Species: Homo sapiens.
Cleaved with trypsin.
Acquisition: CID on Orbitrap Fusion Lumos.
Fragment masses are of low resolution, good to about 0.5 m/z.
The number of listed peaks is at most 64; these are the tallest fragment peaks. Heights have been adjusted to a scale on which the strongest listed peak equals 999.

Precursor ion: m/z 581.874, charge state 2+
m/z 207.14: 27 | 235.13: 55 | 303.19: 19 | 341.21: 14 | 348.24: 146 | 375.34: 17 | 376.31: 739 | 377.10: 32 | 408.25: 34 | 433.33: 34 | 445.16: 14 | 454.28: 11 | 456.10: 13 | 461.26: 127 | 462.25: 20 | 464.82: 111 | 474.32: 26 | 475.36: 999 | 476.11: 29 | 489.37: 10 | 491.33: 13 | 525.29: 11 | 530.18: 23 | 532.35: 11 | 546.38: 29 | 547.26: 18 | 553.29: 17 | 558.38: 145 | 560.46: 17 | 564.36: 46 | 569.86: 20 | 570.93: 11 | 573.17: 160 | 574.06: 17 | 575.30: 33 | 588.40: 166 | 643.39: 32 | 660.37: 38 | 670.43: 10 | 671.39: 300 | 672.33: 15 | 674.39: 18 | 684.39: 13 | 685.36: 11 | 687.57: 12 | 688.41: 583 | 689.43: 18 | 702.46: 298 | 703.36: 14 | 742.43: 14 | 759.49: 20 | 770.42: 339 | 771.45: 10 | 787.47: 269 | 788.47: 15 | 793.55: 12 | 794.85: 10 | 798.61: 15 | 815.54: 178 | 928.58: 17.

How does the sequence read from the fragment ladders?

The precursor at m/z 581.874 with charge 2+ has a neutral mass of 1161.733 Da.

y ladder from the C-terminus, baseline water + proton = 19.018:
y1 376.31: +357.29 = K(+229.16)
y2 475.36: +99.05 = V
y3 588.40: +113.04 = L/I
y4 702.46: +114.06 = N
y5 815.54: +113.08 = L/I
Difference between MH+ and the last y ion: 347.20 = a gap that this step does not resolve

From a start of one proton (1.007), the b ions read from the N-terminal end:
b2 235.13: +234.12 = maybe A + Y, or F + S, or H + P, or M(+15.99) + S; order not shown
b3 348.24: +113.11 = L/I
b4 461.26: +113.02 = L/I
b5 575.30: +114.04 = N
b6 688.41: +113.11 = L/I
b7 787.47: +99.06 = V
Remainder from the last b ion to MH+ minus water: 357.26 = K(+229.16)

What the steps support is [234.12 Da]LLNLVK(tmt); they leave the rest open. Mass does not tell L from I, so L stands for either.

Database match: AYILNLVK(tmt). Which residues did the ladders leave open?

The gap of 234.12 is AY, calculated 234.100.
Peptide mass: 1161.732 Da (calculated).

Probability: 99%
Assignments: 207.14 [a2] | 235.13 [b2] | 348.24 [b3] | 376.31 [y1] | 408.25 [y5++] | 433.33 [a4] | 461.26 [b4] | 462.25 [b4 isotope] | 464.82 [y6++] | 475.36 [y2] | 546.38 [y7++] | 558.38 [b5-NH3] | 573.17 [p-H2O++] | 575.30 [b5] | 588.40 [y3] | 660.37 [a6] | 671.39 [b6-NH3] | 672.33 [b6-NH3 isotope] | 688.41 [b6] | 689.43 [b6 isotope] | 702.46 [y4] | 703.36 [y4 isotope] | 759.49 [a7] | 770.42 [b7-NH3] | 771.45 [b7-NH3 isotope] | 787.47 [b7] | 788.47 [b7 isotope] | 815.54 [y5]